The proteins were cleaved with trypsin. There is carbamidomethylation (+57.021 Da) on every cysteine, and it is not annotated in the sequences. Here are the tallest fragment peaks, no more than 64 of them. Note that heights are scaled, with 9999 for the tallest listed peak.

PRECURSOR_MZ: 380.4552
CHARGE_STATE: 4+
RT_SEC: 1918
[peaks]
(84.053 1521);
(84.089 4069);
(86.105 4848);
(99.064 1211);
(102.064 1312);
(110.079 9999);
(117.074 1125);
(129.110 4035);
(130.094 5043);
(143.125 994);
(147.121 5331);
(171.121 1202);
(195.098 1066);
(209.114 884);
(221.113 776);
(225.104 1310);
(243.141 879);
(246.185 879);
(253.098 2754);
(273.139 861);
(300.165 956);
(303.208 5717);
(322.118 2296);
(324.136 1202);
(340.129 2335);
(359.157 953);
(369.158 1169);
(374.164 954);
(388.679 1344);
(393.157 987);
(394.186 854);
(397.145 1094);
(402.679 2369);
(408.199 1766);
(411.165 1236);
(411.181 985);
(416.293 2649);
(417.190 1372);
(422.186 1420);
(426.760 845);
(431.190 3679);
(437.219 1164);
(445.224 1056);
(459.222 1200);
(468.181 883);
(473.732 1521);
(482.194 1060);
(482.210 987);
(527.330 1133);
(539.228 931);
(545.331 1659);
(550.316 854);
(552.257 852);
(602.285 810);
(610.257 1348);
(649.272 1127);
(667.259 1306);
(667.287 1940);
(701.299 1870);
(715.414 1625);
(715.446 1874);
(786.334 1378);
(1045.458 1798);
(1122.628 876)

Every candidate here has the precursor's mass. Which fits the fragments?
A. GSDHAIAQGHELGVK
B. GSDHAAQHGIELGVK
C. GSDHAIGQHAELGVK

B

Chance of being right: 0.99
Peak labels: y3 303.208; b9^2+ 431.190; y4 416.293; b8^2+ 402.679; internal-SDH 340.129; internal-SDH-H2O 322.118; b7 667.287; y7 715.446; y5 545.331; b9-H2O^2+ 422.186; b8-H2O 786.334; internal-SDHA 411.165; internal-DHA 324.136; a4 369.158; internal-HGIE 437.219; y5-H2O 527.330; b7-H2O 649.272; b4 397.145; b6 539.228; y2 246.185; y11 1122.628; internal-AQHG 394.186; b11^2+ 552.257; y8^2+ 426.760